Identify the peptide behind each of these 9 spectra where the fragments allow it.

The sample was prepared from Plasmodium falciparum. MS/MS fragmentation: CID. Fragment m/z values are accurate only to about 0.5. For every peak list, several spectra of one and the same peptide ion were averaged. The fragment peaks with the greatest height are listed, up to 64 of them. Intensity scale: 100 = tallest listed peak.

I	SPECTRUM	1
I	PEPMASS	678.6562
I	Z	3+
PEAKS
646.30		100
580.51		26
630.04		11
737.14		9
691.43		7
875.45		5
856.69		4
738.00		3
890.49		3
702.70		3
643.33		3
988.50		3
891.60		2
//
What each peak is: 691.43 [y6]; 580.51 [y10++]; 702.70 [y12++]; 875.45 [b7]; 988.50 [b8]; 890.49 [b8-H3PO4]; 630.04 [y16+++ or b16+++]; 737.14 [y13-H2O++ or b13-H3PO4++]; 646.30 [prec-H3PO4+++]
Interpretation: FS[+79.9663]TKSEDIINKNNNTTK
Confidence in the match: less likely, 35%
Competing matches: FSTKS[+79.9663]EDIINKNNNTTK - less likely, 30%; FST[+79.9663]KSEDIINKNNNTTK - less likely, 20%
Too few site-determining ions to place the modification firmly.

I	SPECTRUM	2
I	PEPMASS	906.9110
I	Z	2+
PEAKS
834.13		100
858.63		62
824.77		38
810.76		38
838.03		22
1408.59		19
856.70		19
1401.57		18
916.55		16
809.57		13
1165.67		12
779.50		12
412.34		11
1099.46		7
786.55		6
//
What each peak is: 412.34 [y3]; 1408.59 [y12]; 1401.57 [b13]; 834.13 [b15++]; 916.55 [y8-H2O]
Interpretation: GTVFDEDDNVDGHHKK
Confidence in the match: about even, 60%

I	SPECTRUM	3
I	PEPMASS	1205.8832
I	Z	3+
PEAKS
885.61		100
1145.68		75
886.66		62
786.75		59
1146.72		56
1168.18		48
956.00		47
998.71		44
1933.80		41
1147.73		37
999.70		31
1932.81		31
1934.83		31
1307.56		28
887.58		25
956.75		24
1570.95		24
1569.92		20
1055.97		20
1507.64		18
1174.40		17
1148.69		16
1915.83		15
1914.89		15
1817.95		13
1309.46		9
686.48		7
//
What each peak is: 885.61 [y7]; 998.71 [y8]; 1145.68 [y9]; 1569.92 [y13]; 956.00 [y16++]; 1055.97 [y18++]; 1307.56 [y23++]; 1932.81 [b17]; 1309.46 [b23++]; 1507.64 [y27-H3PO4++]; 886.66 [y7 isotope]; 999.70 [y8 isotope]; 1146.72 [y9 isotope]; 1570.95 [y13 isotope]; 1933.80 [b17 isotope]
Interpretation: DFQNDS[+79.9663]ESGTESEAEILNPNNVFLPLHIFMK
Confidence in the match: less likely, 35%
Competing matches: DFQNDSES[+79.9663]GTESEAEILNPNNVFLPLHIFMK - less likely, 25%; DFQNDSESGTES[+79.9663]EAEILNPNNVFLPLHIFMK - less likely, 15%; DFQNDSESGT[+79.9663]ESEAEILNPNNVFLPLHIFMK - less likely, 10%
Too few site-determining ions to place the modification firmly.

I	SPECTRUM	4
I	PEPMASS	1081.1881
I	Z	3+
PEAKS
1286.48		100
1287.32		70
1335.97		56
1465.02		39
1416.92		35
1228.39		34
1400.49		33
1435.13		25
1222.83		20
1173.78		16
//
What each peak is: 1286.48 [y22++]; 1335.97 [y23++]; 1400.49 [y24++]; 1465.02 [y25++]; 1435.13 [b26-H3PO4++]
Interpretation: SLIEEVEDTETVAEKEEGS[+79.9663]VIKEIIDEK
Confidence in the match: less likely, 25%
Competing matches: SLIEEVEDTET[+79.9663]VAEKEEGSVIKEIIDEK - less likely, 10%; SLIEEVEDT[+79.9663]ETVAEKEEGSVIKEIIDEK - less likely, 10%; S[+79.9663]LIEEVEDTETVAEKEEGSVIKEIIDEK - less likely, 10%
Too few site-determining ions to place the modification firmly.

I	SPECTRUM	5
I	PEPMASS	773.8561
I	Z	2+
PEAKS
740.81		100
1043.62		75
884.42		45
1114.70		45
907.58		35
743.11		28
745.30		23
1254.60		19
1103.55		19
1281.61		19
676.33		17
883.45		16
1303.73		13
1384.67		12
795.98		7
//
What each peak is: 1043.62 [y9]; 1114.70 [y10]; 1281.61 [y11]; 883.45 [b7-H2O]; 884.42 [b7-NH3]; 1254.60 [b11-NH3]
Interpretation: QHS[+79.9663]AHFLDAIAEK
Confidence in the match: highly likely, 90%
Source protein: High molecular weight rhoptry protein 3 (RhopH3, Q8I395)

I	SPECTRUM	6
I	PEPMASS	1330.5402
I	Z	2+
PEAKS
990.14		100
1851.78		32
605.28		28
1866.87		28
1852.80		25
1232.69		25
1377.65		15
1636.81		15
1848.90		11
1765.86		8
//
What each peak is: 605.28 [y5]; 1377.65 [y12]; 990.14 [y17++]; 1848.90 [y16-NH3]; 1851.78 [b16-H2O]; 1852.80 [b16-H2O isotope]
Interpretation: EGS[+79.9663]NVDITEEEEKEAESVDDNNK
Confidence in the match: about even, 45%
Competing matches: EGSNVDIT[+79.9663]EEEEKEAESVDDNNK - less likely, 5%; EGSNVDITEEEEKEAES[+79.9663]VDDNNK - less likely, 5%
Too few site-determining ions to place the modification firmly.

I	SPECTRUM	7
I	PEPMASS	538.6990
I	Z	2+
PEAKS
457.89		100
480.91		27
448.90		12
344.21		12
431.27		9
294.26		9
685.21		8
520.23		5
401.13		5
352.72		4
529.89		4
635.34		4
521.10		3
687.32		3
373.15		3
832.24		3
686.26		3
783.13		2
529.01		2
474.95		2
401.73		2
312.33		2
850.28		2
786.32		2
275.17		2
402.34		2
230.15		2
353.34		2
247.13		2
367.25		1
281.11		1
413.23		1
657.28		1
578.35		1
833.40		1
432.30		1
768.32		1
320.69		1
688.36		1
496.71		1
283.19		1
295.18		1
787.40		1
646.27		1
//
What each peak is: 294.26 [y2]; 431.27 [y3]; 635.34 [y5]; 401.73 [y6++]; 352.72 [y6-H3PO4++]; 344.21 [b3-H3PO4]; 401.13 [b4-H3PO4]; 685.21 [b6-H3PO4]; 832.24 [b7-H3PO4]; 529.89 [prec-H2O++]; 432.30 [y3 isotope]; 686.26 [b6-H3PO4 isotope]; 833.40 [b7-H3PO4 isotope]
Interpretation: Q[-17.0265]YS[+79.9663]GFHM[+15.9949]K
Confidence in the match: almost certain, 99%

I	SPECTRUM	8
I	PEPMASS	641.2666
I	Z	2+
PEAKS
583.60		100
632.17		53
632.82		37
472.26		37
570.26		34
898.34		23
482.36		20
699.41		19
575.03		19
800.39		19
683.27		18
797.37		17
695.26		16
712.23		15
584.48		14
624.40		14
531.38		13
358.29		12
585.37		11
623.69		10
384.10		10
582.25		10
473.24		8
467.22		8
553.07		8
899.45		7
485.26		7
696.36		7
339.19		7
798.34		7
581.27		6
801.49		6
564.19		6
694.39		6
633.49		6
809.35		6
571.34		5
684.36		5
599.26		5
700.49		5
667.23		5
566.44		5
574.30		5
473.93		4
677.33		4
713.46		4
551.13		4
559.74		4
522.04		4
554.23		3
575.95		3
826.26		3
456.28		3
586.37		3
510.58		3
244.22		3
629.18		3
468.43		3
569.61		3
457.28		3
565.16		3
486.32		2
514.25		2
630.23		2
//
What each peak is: 456.28 [y3]; 570.26 [y4]; 683.27 [y5]; 797.37 [y6]; 898.34 [y7]; 531.38 [y8++]; 384.10 [b3]; 485.26 [b4]; 599.26 [b5]; 712.23 [b6]; 826.26 [b7]; 244.22 [y2-H3PO4]; 358.29 [y3-H3PO4]; 472.26 [y4-H3PO4]; 553.07 [y4-NH3]; 699.41 [y6-H3PO4]; 800.39 [y7-H3PO4]; 482.36 [y8-H3PO4++]; 467.22 [b4-H2O]; 581.27 [b5-H2O]; 582.25 [b5-NH3]; 694.39 [b6-H2O]; 695.26 [b6-NH3]; 809.35 [b7-NH3]; 632.17 [prec-H2O++]; 473.24 [y4-H3PO4 isotope]; 486.32 [b4 isotope]; 554.23 [y4-NH3 isotope]; 571.34 [y4 isotope]; 696.36 [b6-NH3 isotope]; 700.49 [y6-H3PO4 isotope]; 801.49 [y7-H3PO4 isotope]; 899.45 [y7 isotope]
Interpretation: YGYTNINNS[+79.9663]R
Confidence in the match: almost certain, 99%

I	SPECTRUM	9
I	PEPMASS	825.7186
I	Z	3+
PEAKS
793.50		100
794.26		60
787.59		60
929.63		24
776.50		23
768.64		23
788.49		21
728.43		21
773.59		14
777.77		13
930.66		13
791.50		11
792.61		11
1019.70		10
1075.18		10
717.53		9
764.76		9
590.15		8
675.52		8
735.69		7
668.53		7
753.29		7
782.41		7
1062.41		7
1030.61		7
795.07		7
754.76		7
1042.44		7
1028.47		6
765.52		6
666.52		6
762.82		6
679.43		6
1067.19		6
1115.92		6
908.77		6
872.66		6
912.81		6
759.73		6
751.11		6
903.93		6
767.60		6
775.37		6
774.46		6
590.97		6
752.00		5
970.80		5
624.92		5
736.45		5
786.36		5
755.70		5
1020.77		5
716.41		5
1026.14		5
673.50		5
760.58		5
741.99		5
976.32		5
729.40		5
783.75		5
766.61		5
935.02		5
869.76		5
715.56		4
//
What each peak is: 773.59 [y7]; 929.63 [y9]; 717.53 [y13++]; 1019.70 [y18++]; 768.64 [y20+++]; 787.59 [y21+++]; 1042.44 [b9]; 590.15 [b10++]; 624.92 [b11-H3PO4++]; 675.52 [b12-H3PO4++]; 764.76 [b13-H2O++]; 753.29 [b14-H3PO4++]; 793.50 [prec-H3PO4+++]; 774.46 [y7 isotope]; 930.66 [y9 isotope]
Interpretation: DGHQYNNNVHS[+79.9663]TVGVNNSLVVK
Confidence in the match: more likely than not, 75%
Competing matches: DGHQYNNNVHST[+79.9663]VGVNNSLVVK - less likely, 20%
Too few site-determining ions to place the modification firmly.